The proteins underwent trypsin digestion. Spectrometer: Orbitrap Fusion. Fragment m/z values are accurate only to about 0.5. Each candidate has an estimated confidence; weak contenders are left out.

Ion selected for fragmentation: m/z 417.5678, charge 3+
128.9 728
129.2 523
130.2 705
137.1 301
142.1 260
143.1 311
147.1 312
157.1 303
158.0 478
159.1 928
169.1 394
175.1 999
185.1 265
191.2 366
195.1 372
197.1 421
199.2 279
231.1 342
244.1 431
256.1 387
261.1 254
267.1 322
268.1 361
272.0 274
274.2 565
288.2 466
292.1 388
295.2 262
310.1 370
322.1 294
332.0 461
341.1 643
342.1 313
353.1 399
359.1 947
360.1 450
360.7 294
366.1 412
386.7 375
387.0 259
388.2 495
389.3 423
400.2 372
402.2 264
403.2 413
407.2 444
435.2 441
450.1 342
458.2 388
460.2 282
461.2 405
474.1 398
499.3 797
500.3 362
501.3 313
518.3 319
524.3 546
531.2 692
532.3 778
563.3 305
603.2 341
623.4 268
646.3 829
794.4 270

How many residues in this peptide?
Peptide length = 10 residues.

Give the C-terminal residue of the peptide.
Lysine, i.e. K.

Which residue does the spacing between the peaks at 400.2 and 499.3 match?
The spacing comes out at 99.1. That corresponds to valine (V), residue mass 99.1.

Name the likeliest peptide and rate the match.
DDKVFFVRPK 0.99

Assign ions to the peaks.
147.1 = y1 | 244.1 = y2 | 400.2 = y3 | 499.3 = y4 | 646.3 = y5 | 231.1 = b2 | 359.1 = b3 | 458.2 = b4 | 500.3 = y4 isotope

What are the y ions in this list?
y1, y2, y3, y4 and y5.